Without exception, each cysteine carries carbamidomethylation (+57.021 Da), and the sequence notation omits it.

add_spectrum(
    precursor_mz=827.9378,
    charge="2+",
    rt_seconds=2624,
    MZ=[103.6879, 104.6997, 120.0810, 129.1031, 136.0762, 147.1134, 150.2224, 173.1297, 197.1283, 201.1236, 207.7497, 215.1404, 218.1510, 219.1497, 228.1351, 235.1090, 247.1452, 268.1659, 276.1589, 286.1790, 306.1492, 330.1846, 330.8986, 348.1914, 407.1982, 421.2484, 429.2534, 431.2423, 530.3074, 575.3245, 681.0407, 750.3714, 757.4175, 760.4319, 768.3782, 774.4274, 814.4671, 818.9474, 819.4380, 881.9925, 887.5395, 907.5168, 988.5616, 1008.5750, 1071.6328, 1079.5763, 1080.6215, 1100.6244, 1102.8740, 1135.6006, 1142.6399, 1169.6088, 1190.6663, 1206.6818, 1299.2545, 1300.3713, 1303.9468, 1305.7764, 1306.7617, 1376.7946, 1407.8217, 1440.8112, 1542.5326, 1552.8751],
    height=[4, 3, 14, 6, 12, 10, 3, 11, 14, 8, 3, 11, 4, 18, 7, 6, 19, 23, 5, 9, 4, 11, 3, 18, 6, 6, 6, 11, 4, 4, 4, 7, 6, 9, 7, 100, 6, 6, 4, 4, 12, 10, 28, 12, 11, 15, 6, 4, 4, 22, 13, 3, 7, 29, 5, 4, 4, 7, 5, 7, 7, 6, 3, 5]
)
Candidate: LTAYAM(ox)TIPFVRQQ - secure
PTMs: oxidation on M6
Chemical formula: C75H119N19O21S
Theoretical neutral mass: 1653.8549 Da
Mass error: +3.7 ppm
Share of listed intensity explained: 43%
Bond coverage: 7 of 13
Taxon: Homo sapiens
Assigned peaks:
431.24  y3
530.31  y4
774.43  y6
988.56  y8
1135.60  y9
215.14  b2
286.18  b3
1142.64  y10-CH4SO
197.13  b2-H2O
268.17  b3-H2O
818.95  prec-H2O^2
819.44  prec-NH3^2
306.15  int AYA
407.20  int TAYA
120.08  immonium F
136.08  immonium Y

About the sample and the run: The sample is from Homo sapiens. For these spectra the fragmentation method was HCD.